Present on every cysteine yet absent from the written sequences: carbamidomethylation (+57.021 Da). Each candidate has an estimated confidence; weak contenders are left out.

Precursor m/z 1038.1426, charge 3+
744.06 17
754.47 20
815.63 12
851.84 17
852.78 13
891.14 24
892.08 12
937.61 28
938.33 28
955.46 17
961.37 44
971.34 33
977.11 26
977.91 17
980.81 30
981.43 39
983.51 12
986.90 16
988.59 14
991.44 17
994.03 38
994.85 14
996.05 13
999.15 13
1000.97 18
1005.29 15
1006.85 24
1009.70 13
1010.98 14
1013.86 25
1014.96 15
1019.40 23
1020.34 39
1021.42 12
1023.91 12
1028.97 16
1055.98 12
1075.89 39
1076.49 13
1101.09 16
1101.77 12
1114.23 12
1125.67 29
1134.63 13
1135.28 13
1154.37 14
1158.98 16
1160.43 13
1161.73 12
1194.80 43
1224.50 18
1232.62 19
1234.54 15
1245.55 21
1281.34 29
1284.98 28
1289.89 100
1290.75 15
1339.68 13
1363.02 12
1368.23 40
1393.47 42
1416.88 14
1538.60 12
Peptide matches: unidentified
Measured neutral mass: 3111.406 Da

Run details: The protease here was trypsin. Fragment ions were generated by CID. Expect fragment mass errors of up to 0.5 m/z.